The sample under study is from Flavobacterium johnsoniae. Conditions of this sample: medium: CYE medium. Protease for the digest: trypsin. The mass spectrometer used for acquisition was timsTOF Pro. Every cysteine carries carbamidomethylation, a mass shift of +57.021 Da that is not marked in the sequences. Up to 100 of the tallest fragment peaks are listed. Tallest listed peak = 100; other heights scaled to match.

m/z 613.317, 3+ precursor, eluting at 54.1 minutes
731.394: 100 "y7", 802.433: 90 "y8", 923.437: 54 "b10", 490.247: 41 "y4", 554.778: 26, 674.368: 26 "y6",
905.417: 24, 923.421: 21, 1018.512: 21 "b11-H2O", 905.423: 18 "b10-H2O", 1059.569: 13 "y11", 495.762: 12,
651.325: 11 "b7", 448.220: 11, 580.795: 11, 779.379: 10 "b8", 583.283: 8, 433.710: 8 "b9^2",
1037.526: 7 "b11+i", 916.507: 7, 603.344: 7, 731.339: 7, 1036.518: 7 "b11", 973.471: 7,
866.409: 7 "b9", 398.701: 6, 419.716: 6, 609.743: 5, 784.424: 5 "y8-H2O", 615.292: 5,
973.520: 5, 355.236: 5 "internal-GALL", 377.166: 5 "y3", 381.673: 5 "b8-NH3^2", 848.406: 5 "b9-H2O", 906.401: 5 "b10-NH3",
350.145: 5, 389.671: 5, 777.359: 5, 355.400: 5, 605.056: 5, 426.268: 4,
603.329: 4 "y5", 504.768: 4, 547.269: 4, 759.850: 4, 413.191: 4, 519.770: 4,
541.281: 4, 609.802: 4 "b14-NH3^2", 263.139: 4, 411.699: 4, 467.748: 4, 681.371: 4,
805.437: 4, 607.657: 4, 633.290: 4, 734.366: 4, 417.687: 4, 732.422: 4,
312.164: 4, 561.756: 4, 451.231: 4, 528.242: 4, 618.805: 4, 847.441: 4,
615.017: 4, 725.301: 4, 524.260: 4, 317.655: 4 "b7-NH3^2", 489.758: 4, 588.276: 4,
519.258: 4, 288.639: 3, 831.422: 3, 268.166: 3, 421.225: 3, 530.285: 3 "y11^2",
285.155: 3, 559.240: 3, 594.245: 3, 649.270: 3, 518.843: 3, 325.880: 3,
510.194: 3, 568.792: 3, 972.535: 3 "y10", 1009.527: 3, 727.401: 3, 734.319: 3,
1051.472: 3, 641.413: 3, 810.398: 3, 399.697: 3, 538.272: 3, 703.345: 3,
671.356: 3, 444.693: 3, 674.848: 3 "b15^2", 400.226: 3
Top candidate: GGTIHNAQSGIAGALLDDK [0.99]
Modified residues: none
Chemical formula: C77H128N24O28
Theoretical neutral mass: 1836.9330 Da
Intensity explained: 55%
Backbone bonds with an ion: 10 of 18
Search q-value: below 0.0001
Species: Flavobacterium johnsoniae
Neutral mass: 1836.929 Da
Residues whose order the peaks leave open: G1-A7, D17-K19